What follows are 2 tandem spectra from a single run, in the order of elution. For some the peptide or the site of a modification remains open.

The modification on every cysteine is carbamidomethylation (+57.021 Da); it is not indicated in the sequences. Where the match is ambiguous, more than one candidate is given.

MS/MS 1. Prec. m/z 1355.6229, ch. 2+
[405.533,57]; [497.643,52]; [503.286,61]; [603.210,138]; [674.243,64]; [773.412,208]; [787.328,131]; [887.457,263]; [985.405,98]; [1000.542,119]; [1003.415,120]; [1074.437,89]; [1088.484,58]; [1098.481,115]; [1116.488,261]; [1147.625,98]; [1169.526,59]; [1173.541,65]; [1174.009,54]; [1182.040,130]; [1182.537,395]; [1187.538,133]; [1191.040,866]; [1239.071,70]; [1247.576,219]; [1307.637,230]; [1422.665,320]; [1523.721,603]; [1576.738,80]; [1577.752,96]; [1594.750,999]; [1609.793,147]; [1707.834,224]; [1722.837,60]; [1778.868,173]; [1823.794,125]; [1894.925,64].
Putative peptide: no confident match
Precursor neutral mass: 2709.231 Da

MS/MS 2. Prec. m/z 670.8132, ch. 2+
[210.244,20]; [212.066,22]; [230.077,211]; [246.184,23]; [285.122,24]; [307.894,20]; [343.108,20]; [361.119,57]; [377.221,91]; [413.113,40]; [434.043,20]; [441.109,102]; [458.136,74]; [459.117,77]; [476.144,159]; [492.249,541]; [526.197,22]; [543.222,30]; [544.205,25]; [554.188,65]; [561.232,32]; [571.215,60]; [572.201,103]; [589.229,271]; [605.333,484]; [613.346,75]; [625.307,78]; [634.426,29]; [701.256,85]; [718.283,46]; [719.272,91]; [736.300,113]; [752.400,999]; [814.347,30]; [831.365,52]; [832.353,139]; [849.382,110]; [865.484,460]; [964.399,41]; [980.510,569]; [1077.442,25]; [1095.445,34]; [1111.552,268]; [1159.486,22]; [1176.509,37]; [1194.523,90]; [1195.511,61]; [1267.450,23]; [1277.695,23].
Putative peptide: N[Deamidated]NMDLFIDMVK (weak) / NN[Deamidated]MDLFIDMVK (weak)
The doubt is over which residue is modified.
Taxon: Plasmodium falciparum; Precursor neutral mass: 1339.612 Da
Peaks accounted for (top candidate):
752.400,y6
980.510,y8
492.249,y4
605.333,y5
865.484,y7
589.229,b5
1111.552,y9
230.077,b2
476.144,b4
832.353,b7-NH3
736.300,b6
849.382,b7
572.201,b5-NH3
719.272,b6-NH3
377.221,y3
1194.523,b10
459.117,b4-NH3
458.136,b4-H2O
571.215,b5-H2O
361.119,b3
831.365,b7-H2O
718.283,b6-H2O
964.399,b8
1176.509,b10-H2O
1095.445,b9
561.232,a5
1077.442,b9-H2O
246.184,y2
212.066,b2-H2O
343.108,b3-H2O

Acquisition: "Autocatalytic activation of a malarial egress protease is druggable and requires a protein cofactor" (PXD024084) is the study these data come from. Sample source (organism): Plasmodium falciparum 3D7. Schizont lysates were immunoprecipitated with anti-HA magnetic beads, separated by SDS-PAGE, and Coomassie bands were excised and digested in-gel with trypsin. Nano-LC on a C18 EasySpray column, DDA on an Orbitrap Fusion Lumos. Conditions of this sample: material: schizonts (in human erythrocytes); extract: anti-HA immunoprecipitate, SDS-PAGE gel band; fraction: gel band B. Digestion was done with trypsin. Tandem mass spectra were obtained on Orbitrap Fusion Lumos by means of CID fragmentation.